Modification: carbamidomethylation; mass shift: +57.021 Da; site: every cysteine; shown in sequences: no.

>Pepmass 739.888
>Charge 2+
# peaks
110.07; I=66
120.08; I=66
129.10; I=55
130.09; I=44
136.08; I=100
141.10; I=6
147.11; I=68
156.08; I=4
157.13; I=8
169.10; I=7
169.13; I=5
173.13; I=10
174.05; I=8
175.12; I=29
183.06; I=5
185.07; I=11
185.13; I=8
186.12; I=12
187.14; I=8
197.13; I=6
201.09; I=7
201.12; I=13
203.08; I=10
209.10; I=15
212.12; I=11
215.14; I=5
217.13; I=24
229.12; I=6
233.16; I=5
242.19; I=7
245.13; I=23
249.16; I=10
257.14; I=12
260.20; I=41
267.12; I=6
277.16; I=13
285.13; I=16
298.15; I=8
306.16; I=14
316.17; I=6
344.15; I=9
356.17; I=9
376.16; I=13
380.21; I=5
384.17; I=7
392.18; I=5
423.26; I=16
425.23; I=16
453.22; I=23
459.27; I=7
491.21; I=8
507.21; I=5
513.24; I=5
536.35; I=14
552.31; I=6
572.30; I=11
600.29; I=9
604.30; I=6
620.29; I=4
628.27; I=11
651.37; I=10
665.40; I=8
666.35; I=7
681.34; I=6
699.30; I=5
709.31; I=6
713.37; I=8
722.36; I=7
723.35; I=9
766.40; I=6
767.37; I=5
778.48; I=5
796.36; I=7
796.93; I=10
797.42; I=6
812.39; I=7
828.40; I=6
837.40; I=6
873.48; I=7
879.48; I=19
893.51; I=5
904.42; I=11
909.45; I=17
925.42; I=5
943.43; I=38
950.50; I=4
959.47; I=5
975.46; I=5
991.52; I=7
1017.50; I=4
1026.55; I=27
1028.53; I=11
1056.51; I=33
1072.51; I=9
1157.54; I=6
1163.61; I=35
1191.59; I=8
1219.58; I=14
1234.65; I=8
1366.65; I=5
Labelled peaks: immonium Y 136.08 | y1 147.11 | immonium F 120.08 | immonium H 110.07 | y1-H2O 129.10 | y1-NH3 130.09 | y2 260.20 | b8 943.43 | y9 1163.61 | b9 1056.51 | y8 1026.55 | a2 217.13 | b2 245.13 | b4 453.22 | y7 879.48 | y3 423.26 | internal HF 285.13 | a4 425.23 | internal AH 209.10 | internal PAH 306.16 | y4 536.35 | b10 1219.58 | internal LD-CO 201.12 | internal LY 277.16 | internal HF-CO 257.14 | a5 572.30 | internal LY-CO 249.16 | y5 651.37 | b5 600.29 | internal AHF 356.17 | internal LDD 344.15 | internal FLDD 491.21 | a10 1191.59 | y10 1234.65 | b3-H2O 298.15 | internal PA 169.10 | y11²⁺ 666.35 | y2-H2O 242.19 | internal PAHFLD 681.34 | internal LD 229.12 | internal PA-CO 141.10 | b7 828.40 | b3 316.17 | y6 766.40 | internal DLY 392.18 | internal HFLD 513.24 | b8-H2O 925.42 | internal DDLY 507.21
Peptide: FPAHFLDDLYLK (0.99)
PTMs: none; Formula: C73H103N15O18; Theoretical neutral mass: 1477.7606 Da; Intensity explained: 71%

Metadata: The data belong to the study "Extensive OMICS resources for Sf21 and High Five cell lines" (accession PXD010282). The study covers Spodoptera frugiperda and Trichoplusia ni. Experimental condition: strain: Sf21; material: cells; extract: tryptic peptides, high pH reversed-phase prefractionated; method: MaxQuant Andromeda peak list, HCD FTMS. The digestion used trypsin. Fragments with a clear isotope pattern were recalculated as singly charged ions.